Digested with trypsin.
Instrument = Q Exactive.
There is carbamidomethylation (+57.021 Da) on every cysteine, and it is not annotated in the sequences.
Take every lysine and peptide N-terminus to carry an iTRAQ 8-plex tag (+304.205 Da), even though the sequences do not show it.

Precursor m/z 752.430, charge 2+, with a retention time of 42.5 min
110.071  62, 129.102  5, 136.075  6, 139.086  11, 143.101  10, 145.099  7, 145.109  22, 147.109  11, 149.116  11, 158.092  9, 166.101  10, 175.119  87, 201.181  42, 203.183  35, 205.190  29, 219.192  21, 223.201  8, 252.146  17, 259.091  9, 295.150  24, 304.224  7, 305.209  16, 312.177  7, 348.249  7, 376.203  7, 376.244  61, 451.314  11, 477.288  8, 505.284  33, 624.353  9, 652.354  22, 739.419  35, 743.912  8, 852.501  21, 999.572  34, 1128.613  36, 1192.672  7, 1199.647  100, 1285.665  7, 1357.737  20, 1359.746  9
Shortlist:
1. AEFLGSGLLHR 99%
PTMs: only the fixed ones
Theoretical neutral mass: 1502.8512 Da
Matched intensity: 52%
Backbone bonds with an ion: 6 of 10
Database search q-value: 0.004
Order taken from the database: G5-L9
Fragment matches:
110.071  62 [immonium H], 129.102  5 [?], 136.075  6 [?], 139.086  11 [?], 143.101  10 [?], 145.099  7 [?], 145.109  22 [?], 147.109  11 [?], 149.116  11 [?], 158.092  9 [y(1)-NH3], 166.101  10 [?], 175.119  87 [y(1)], 201.181  42 [?], 203.183  35 [?], 205.190  29 [?], 219.192  21 [?], 223.201  8 [?], 252.146  17 [?], 259.091  9 [?], 295.150  24 [y(2)-NH3], 304.224  7 [?], 305.209  16 [tag ion], 312.177  7 [y(2)], 348.249  7 [a(1)], 376.203  7 [?], 376.244  61 [b(1)], 451.314  11 [?], 477.288  8 [?], 505.284  33 [b(2)], 624.353  9 [?], 652.354  22 [b(3)], 739.419  35 [y(7)], 743.912  8 [p-NH3++], 852.501  21 [y(8)], 999.572  34 [y(9)], 1128.613  36 [y(10)], 1192.672  7 [b(9)], 1199.647  100 [?], 1285.665  7 [?], 1357.737  20 [?], 1359.746  9 [?]